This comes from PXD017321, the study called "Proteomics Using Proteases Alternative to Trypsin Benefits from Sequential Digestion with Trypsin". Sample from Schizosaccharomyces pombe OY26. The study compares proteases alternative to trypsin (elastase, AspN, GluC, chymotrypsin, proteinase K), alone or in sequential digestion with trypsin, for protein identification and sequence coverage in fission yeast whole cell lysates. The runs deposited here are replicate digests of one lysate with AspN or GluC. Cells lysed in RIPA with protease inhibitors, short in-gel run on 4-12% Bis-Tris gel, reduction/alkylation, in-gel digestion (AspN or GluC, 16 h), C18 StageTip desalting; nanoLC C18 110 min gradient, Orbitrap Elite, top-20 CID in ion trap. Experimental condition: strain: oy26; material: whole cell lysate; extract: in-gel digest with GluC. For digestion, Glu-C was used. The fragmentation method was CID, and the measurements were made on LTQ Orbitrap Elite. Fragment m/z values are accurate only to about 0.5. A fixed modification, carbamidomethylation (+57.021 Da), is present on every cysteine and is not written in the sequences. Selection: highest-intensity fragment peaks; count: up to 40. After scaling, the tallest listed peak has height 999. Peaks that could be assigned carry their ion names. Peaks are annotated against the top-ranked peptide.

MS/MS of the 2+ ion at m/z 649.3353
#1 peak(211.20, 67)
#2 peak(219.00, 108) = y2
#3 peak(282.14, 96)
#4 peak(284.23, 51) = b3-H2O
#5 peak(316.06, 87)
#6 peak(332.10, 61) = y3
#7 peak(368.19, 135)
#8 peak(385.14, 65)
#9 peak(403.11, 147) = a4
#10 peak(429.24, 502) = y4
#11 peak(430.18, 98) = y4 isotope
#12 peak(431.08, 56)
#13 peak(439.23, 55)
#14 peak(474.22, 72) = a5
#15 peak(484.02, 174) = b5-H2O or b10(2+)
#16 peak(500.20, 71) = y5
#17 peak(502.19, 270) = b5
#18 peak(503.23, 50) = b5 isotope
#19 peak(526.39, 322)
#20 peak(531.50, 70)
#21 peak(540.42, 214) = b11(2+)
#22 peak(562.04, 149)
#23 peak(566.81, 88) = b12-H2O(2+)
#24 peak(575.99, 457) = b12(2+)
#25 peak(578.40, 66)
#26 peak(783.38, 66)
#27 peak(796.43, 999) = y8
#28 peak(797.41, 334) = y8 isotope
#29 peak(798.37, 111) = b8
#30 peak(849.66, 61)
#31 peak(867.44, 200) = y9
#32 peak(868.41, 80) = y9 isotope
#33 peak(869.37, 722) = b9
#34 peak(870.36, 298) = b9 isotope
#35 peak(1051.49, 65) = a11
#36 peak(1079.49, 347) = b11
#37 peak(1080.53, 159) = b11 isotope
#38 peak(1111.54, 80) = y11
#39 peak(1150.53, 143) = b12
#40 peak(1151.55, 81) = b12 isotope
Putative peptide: VSDEAPKAAPLAE
Confidence: 99%
Molecular formula: C56H92N14O21; Theoretical neutral mass: 1296.6561 Da; Mass error: -0.1 ppm; Intensity explained: 82%; Bonds covered: 8 of 12; From protein: Coronin-like protein crn1 (crn1, O13923); Location: 521-533; Protein's organism: Schizosaccharomyces pombe; Neutral mass: 1296.656 Da; Order taken from the database: V1-S2, D3-E4, P6-A8